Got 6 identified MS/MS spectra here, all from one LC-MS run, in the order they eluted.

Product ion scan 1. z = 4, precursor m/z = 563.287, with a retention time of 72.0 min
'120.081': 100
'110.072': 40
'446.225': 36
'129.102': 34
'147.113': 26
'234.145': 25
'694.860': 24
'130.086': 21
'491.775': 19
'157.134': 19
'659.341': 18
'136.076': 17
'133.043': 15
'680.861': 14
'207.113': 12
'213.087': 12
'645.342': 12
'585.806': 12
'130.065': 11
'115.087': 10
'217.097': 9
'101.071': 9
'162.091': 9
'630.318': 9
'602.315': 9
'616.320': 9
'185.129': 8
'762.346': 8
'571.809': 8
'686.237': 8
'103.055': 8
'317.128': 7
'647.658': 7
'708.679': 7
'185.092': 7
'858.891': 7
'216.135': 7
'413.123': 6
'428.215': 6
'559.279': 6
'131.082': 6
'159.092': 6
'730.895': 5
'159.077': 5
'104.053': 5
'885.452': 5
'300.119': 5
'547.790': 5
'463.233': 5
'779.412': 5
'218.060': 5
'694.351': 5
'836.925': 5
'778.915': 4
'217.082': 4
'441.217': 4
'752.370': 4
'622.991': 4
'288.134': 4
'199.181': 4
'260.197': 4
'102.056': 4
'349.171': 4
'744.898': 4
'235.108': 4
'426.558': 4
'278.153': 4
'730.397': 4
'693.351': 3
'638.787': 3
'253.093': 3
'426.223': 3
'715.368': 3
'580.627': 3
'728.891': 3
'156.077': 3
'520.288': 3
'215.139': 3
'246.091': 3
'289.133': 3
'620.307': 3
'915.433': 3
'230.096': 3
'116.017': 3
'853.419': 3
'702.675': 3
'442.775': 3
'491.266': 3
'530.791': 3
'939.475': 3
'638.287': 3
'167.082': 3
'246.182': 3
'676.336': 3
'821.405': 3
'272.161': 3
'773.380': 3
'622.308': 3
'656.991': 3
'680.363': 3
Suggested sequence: VNDRRILDGMFAVC(+57.02)GVPDSK isolated at M+1
Confidence in the match: 99%
Precursor neutral mass: 2249.119 Da (M+1 peak)
Fragment annotation:
| m/z | ion |
|---|---|
| 104.053 | Imm-M |
| 120.081 | Imm-F |
| 129.102 | y1-H2O |
| 130.086 | y1-NH3 |
| 133.043 | Imm-C(cam) |
| 147.113 | y1 |
| 216.135 | y2-H2O |
| 234.145 | y2 |
| 300.119 | int. PDS |
| 317.128 | int. VC(+57.02)G |
| 349.171 | y3 |
| 428.215 | y4-H2O |
| 446.225 | y4 |
| 491.775 | b8²⁺ |
| 520.288 | b9²⁺ |
| 585.806 | b10²⁺ |
| 602.315 | y6 |
| 659.341 | b11²⁺ |
| 694.860 | b12²⁺ |
| 762.346 | y7 |

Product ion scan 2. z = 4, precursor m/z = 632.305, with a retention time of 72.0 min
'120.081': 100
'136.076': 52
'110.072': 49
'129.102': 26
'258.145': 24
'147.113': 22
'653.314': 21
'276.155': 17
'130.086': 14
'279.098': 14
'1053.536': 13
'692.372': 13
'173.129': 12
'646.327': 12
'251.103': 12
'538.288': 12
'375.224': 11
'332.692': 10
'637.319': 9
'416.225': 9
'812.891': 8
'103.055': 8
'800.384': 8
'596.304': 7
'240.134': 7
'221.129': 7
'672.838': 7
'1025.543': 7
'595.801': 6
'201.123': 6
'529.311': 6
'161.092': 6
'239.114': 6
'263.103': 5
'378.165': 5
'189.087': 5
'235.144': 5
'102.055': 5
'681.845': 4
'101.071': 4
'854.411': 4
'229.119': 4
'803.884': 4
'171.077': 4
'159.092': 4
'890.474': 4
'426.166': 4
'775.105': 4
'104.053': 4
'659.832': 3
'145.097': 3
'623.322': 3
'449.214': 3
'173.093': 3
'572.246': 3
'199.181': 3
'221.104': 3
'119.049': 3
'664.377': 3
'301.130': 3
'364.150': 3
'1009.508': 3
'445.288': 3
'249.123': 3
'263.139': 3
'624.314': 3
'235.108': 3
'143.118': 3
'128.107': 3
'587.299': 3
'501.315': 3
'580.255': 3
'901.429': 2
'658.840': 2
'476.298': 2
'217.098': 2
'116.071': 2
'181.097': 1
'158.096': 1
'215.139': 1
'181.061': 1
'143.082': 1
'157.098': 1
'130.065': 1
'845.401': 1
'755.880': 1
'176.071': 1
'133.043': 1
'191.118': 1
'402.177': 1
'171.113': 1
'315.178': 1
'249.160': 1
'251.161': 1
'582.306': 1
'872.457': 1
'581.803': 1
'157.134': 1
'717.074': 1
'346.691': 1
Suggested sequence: TSARIYPTYHTAFDTFDYVEK isolated at M+1
Confidence in the match: 99%
Precursor neutral mass: 2525.191 Da (M+1 peak)
Fragment annotation:
| m/z | ion |
|---|---|
| 102.055 | Imm-E |
| 110.072 | Imm-H |
| 120.081 | Imm-F |
| 129.102 | y1-H2O |
| 130.086 | y1-NH3 |
| 136.076 | Imm-Y |
| 145.097 | int. TA-CO |
| 147.113 | y1 |
| 161.092 | a2 |
| 171.077 | b2-H2O |
| 173.093 | int. TA |
| 189.087 | b2 |
| 201.123 | int. VE-CO |
| 221.104 | int. HT-H2O |
| 221.129 | int. TF-CO |
| 229.119 | int. VE |
| 235.108 | int. FD-CO |
| 235.144 | int. YV-CO |
| 239.114 | int. HT |
| 249.123 | int. TF |
| 251.103 | int. DY-CO |
| 258.145 | y2-H2O |
| 263.103 | int. FD |
| 263.139 | int. YV |
| 276.155 | y2 |
| 279.098 | int. DY |
| 301.130 | int. YH |
| 315.178 | int. SAR |
| 346.691 | b6²⁺ |
| 364.150 | int. FDT |
| 375.224 | y3 |
| 378.165 | int. DYV |
| 402.177 | int. TYH |
| 416.225 | b4 |
| 426.166 | int. FDY |
| 501.315 | a5 |
| 529.311 | b5 |
| 538.288 | y4 |
| 595.801 | b10²⁺ |
| 596.304 | b10²⁺+i |
| 637.319 | b11-H2O²⁺ |
| 646.327 | b11²⁺ |
| 653.314 | y5 |
| 664.377 | a6 |
| 672.838 | b12-H2O²⁺ |
| 681.845 | b12²⁺ |
| 692.372 | b6 |
| 800.384 | y6 |
| 803.884 | b14-H2O²⁺ |
| 812.891 | b14²⁺ |
| 854.411 | b15-H2O²⁺ |
| 872.457 | b8-H2O |
| 890.474 | b8 |
| 901.429 | y7 |
| 1025.543 | a9 |
| 1053.536 | b9 |

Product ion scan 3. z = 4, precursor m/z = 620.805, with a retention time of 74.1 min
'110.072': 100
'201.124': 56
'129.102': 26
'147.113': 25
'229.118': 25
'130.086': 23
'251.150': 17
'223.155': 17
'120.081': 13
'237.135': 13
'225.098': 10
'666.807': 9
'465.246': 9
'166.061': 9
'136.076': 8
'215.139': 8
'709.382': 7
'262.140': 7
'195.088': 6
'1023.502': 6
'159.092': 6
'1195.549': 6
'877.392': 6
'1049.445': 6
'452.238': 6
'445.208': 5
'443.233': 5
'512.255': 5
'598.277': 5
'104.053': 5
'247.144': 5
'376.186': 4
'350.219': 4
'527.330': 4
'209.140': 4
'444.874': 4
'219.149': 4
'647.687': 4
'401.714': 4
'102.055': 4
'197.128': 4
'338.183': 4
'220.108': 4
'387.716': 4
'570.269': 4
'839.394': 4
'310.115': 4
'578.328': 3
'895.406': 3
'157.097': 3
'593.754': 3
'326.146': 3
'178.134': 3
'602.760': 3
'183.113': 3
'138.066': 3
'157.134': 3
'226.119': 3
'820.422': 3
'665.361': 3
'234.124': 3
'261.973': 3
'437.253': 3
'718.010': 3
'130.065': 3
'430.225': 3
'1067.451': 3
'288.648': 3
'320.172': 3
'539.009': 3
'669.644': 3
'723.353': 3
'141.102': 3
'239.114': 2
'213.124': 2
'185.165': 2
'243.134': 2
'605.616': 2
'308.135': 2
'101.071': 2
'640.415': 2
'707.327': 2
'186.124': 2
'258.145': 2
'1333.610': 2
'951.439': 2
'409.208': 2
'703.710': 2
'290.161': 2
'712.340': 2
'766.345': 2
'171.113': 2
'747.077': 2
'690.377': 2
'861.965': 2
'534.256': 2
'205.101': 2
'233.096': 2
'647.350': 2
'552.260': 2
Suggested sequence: DLVHLSHTMLHGDGTNRWFDK isolated at M+1
Confidence in the match: 99%
Precursor neutral mass: 2479.191 Da (M+1 peak)
Fragment annotation:
| m/z | ion |
|---|---|
| 104.053 | Imm-M |
| 110.072 | Imm-H |
| 120.081 | Imm-F |
| 129.102 | y1-H2O |
| 130.086 | y1-NH3 |
| 147.113 | y1 |
| 159.092 | Imm-W |
| 195.088 | int. HG |
| 201.124 | a2 |
| 205.101 | int. TM-CO |
| 209.140 | int. VH-CO |
| 223.155 | int. HL-CO |
| 225.098 | int. SH |
| 229.118 | b2 |
| 233.096 | int. TM |
| 237.135 | int. VH |
| 239.114 | int. HT |
| 251.150 | int. HL |
| 262.140 | y2 |
| 308.135 | int. SHT-H2O |
| 310.115 | int. HGD |
| 320.172 | int. HLS-H2O |
| 326.146 | int. SHT |
| 338.183 | int. HLS |
| 350.219 | int. LVH |
| 401.714 | b7²⁺ |
| 409.208 | y3 |
| 437.253 | a4 |
| 443.233 | b8-H2O²⁺ |
| 444.874 | y11³⁺ |
| 445.208 | y11³⁺+i |
| 452.238 | b8²⁺ |
| 465.246 | b4 |
| 512.255 | y8²⁺ |
| 578.328 | b5 |
| 598.277 | y10²⁺ |
| 605.616 | y15³⁺ |
| 647.350 | b6-H2O |
| 665.361 | b6 |
| 666.807 | y11²⁺ |
| 718.010 | y18³⁺ |
| 723.353 | y12²⁺ |
| 839.394 | y14²⁺ |
| 951.439 | y16²⁺ |
| 1023.502 | y8 |
| 1195.549 | y10 |

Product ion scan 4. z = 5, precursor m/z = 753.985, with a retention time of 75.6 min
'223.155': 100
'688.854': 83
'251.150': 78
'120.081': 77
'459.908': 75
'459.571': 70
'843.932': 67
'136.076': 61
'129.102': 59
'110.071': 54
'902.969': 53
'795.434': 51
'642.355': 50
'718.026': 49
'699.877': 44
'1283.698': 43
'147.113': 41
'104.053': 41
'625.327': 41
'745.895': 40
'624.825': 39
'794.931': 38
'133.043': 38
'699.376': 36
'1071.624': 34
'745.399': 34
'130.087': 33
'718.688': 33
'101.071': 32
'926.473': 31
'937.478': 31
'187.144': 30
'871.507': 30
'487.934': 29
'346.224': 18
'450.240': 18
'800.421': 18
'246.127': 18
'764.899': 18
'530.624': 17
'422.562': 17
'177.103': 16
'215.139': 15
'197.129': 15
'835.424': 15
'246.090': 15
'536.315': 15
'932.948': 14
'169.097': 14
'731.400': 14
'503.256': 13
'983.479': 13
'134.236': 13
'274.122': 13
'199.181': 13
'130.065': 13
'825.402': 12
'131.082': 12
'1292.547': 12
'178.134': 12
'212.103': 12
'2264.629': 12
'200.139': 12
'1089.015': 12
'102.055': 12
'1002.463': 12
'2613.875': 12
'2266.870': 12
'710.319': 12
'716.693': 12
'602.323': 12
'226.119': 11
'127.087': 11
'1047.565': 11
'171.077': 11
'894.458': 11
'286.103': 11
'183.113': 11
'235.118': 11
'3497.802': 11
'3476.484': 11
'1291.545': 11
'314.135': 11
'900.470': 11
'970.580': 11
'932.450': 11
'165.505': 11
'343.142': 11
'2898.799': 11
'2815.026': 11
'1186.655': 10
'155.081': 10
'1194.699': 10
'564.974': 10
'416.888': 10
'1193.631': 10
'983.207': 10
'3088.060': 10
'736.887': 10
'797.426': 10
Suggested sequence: HIITTTRSHSNQLVTDC(+57.02)ISAMNPDTVLRVGGAGNK isolated at M+2
Confidence in the match: 99%
Precursor neutral mass: 3764.889 Da (M+2 peak)
Fragment annotation:
| m/z | ion |
|---|---|
| 101.071 | Imm-Q |
| 104.053 | Imm-M |
| 110.071 | Imm-H |
| 129.102 | y1-H2O |
| 130.087 | y1-NH3 |
| 131.082 | y2²⁺ |
| 133.043 | Imm-C(cam) |
| 147.113 | y1 |
| 187.144 | int. IT-CO |
| 197.129 | int. IT-H2O |
| 212.103 | int. NP |
| 215.139 | int. IT |
| 223.155 | a2 |
| 246.090 | int. MN |
| 246.127 | int. C(+57.02)I-CO |
| 251.150 | b2 |
| 274.122 | int. C(+57.02)I |
| 314.135 | int. PDT |
| 343.142 | int. MNP |
| 346.224 | b3-H2O |
| 416.888 | b11³⁺ |
| 459.571 | b12³⁺ |
| 459.908 | b12³⁺+i |
| 503.256 | y6 |
| 536.315 | y11²⁺ |
| 602.323 | y7 |
| 624.825 | b11²⁺ |
| 625.327 | b11²⁺+i |
| 642.355 | y13²⁺ |
| 688.854 | b12²⁺ |
| 699.376 | y14²⁺ |
| 699.877 | y14²⁺+i |
| 736.887 | b13-NH3²⁺ |
| 745.399 | b13²⁺ |
| 745.895 | b13²⁺+i |
| 764.899 | y15²⁺ |
| 794.931 | b14²⁺ |
| 795.434 | b14²⁺+i |
| 800.421 | y16²⁺ |
| 835.424 | y17-NH3²⁺ |
| 843.932 | y17²⁺ |
| 871.507 | y9 |
| 894.458 | b16-NH3²⁺ |
| 900.470 | y18²⁺ |
| 902.969 | b16²⁺ |
| 970.580 | y10 |
| 1047.565 | b9 |
| 1071.624 | y11 |
| 1186.655 | y12 |
| 1283.698 | y13 |

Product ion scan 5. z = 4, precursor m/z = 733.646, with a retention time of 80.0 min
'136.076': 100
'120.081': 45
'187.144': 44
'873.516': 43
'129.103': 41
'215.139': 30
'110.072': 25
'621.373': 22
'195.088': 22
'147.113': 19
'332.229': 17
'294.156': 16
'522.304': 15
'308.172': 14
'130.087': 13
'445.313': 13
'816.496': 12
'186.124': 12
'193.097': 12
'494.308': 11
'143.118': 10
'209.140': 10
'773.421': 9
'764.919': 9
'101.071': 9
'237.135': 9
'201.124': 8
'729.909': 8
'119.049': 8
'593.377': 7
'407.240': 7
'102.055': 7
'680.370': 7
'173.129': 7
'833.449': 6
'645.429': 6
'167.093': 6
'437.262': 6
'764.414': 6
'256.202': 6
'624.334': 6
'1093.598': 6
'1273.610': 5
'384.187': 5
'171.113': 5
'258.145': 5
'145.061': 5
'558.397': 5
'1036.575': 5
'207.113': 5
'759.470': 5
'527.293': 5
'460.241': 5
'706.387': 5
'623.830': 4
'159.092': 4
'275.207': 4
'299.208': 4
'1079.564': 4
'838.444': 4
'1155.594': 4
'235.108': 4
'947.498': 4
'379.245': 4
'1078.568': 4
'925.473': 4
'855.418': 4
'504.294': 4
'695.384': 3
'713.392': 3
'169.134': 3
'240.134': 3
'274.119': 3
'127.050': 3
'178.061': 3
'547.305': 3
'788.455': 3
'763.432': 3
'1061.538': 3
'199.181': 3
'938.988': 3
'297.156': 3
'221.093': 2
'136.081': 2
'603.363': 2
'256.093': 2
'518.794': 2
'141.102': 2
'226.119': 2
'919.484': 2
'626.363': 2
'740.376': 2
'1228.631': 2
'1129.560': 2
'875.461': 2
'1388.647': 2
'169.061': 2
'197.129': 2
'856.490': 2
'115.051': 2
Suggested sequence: TLIGHVPDQREIVSFGSGYGGNSLLGKK isolated at M+2
Confidence in the match: 99%
Precursor neutral mass: 2930.555 Da (M+2 peak)
Fragment annotation:
| m/z | ion |
|---|---|
| 101.071 | Imm-Q |
| 102.055 | Imm-E |
| 110.072 | Imm-H |
| 115.051 | int. GG |
| 120.081 | Imm-F |
| 127.050 | int. GS-H2O |
| 129.103 | y1-H2O |
| 130.087 | y1-NH3 |
| 136.076 | Imm-Y |
| 143.118 | int. IG-CO |
| 145.061 | int. GS |
| 147.113 | y1 |
| 167.093 | int. GH-CO |
| 171.113 | int. IG |
| 173.129 | int. SL-CO |
| 186.124 | int. GK |
| 187.144 | a2 |
| 193.097 | int. GY-CO |
| 195.088 | int. GH |
| 197.129 | b2-H2O |
| 201.124 | int. SL |
| 207.113 | int. SF-CO |
| 209.140 | int. HV-CO |
| 215.139 | b2 |
| 221.093 | int. GY |
| 235.108 | int. SF |
| 237.135 | int. HV |
| 275.207 | y2 |
| 294.156 | int. GHV |
| 299.208 | int. LGK |
| 308.172 | int. IGH |
| 332.229 | y3 |
| 407.240 | int. IGHV |
| 437.262 | y9²⁺ |
| 445.313 | y4 |
| 494.308 | a5 |
| 504.294 | b5-H2O |
| 518.794 | y10²⁺ |
| 522.304 | b5 |
| 527.293 | int. QREI |
| 547.305 | y11²⁺ |
| 558.397 | y5 |
| 593.377 | a6 |
| 603.363 | b6-H2O |
| 621.373 | b6 |
| 623.830 | b11²⁺ |
| 624.334 | b11²⁺+i |
| 645.429 | y6 |
| 680.370 | b12²⁺ |
| 729.909 | b13²⁺ |
| 759.470 | y7 |
| 764.414 | b14-H2O²⁺ |
| 764.919 | b14-H2O²⁺+i |
| 773.421 | b14²⁺ |
| 816.496 | y8 |
| 833.449 | b8 |
| 838.444 | b15-NH3²⁺ |
| 856.490 | y9-NH3 |
| 873.516 | y9 |
| 875.461 | b16²⁺ |
| 938.988 | b18-NH3²⁺ |
| 947.498 | b18²⁺ |
| 1036.575 | y10 |
| 1093.598 | y11 |
| 1228.631 | b11-H2O |

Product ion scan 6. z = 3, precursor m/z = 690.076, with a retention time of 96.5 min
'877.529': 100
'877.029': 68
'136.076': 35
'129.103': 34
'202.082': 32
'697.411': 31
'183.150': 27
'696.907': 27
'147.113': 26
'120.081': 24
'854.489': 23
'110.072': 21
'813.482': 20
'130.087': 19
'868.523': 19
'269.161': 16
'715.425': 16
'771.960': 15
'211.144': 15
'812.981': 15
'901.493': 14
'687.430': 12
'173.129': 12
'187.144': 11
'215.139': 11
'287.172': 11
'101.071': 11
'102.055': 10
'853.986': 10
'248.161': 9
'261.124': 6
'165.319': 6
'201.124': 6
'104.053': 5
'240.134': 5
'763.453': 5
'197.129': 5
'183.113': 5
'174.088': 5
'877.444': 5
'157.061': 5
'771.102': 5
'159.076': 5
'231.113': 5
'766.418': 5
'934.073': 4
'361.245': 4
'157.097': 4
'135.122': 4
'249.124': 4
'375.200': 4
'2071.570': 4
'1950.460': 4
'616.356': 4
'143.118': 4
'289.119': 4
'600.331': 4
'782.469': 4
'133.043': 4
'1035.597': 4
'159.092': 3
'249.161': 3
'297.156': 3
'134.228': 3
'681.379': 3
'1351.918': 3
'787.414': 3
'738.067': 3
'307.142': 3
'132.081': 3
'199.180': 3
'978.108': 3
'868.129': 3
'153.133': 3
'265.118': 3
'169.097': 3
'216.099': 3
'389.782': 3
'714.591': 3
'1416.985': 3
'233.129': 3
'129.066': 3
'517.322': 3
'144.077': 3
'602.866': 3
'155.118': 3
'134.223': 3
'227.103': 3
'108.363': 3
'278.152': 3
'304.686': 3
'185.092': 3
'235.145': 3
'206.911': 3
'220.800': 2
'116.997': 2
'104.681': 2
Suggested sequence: GGSLPLPFLRQVRAVDLTK isolated at M+1
Confidence in the match: 90%
Precursor neutral mass: 2067.206 Da (M+1 peak)
Fragment annotation:
| m/z | ion |
|---|---|
| 101.071 | Imm-Q |
| 120.081 | Imm-F |
| 129.103 | y1-H2O |
| 130.087 | y1-NH3 |
| 147.113 | y1 |
| 174.088 | a3 |
| 202.082 | b3 |
| 248.161 | y2 |
| 297.156 | b4-H2O |
| 361.245 | y3 |
| 763.453 | y13-NH3²⁺ |
| 771.960 | y13²⁺ |
| 853.986 | b16²⁺ |
| 854.489 | b16²⁺+i |
| 868.523 | y15-NH3²⁺ |
| 877.029 | y15²⁺ |
| 877.529 | y15²⁺+i |

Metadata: Taxonomy: Mus musculus. Epithelial cells were lysed in boiling SDS buffer, digested with LysC by FASP and fractionated by SAX into pH fractions. Mucus samples were prepared by FASP with guanidinium chloride. Analysis was by nanoLC-MS/MS on a Q Exactive. Conditions of this sample: fraction: SAX fraction pH 3. Fragmented by HCD.